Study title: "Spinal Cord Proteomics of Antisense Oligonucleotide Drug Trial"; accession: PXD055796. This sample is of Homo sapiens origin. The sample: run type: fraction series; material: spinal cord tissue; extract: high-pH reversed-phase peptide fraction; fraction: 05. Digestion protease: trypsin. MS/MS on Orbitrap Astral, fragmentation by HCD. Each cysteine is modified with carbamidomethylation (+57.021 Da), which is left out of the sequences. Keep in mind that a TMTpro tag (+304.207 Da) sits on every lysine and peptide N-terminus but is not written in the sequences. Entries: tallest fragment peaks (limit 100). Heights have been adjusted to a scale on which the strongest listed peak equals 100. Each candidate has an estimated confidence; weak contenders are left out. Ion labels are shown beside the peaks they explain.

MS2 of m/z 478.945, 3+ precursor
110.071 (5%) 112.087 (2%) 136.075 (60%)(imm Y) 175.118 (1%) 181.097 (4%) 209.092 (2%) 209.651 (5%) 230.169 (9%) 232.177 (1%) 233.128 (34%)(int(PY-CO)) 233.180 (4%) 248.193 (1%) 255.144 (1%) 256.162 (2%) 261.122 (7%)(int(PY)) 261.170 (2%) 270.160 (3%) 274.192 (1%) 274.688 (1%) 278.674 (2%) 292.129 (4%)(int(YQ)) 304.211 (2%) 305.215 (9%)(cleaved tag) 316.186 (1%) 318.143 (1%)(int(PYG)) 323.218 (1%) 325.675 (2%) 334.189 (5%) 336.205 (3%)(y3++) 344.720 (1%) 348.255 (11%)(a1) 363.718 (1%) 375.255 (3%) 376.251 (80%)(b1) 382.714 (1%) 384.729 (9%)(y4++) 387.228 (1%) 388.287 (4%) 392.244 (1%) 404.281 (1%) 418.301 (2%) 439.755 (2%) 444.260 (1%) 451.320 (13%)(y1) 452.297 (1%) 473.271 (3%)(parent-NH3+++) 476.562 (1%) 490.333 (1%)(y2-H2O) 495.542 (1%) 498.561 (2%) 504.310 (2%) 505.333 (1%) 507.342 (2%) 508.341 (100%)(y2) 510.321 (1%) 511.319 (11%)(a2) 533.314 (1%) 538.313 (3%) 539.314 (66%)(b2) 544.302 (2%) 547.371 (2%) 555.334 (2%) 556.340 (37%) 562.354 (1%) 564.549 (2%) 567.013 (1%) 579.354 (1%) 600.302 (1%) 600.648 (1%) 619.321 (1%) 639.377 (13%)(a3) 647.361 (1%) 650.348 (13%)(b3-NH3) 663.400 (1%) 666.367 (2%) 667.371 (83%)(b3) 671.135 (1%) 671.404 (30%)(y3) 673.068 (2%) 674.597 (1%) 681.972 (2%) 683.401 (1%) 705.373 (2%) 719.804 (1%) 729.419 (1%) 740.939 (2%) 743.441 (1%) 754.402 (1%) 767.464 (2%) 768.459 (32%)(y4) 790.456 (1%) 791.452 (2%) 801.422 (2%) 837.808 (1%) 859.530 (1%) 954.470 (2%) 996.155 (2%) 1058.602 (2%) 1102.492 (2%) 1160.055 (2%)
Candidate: AYQPYGK, 99%
Elemental formula: C55[13C]14H105N11[15N]4O17; Theoretical neutral mass: 1433.8164 Da; Share of listed intensity explained: 76%; Cleavages seen: 6 of 6; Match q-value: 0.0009; Order not shown by the fragments: none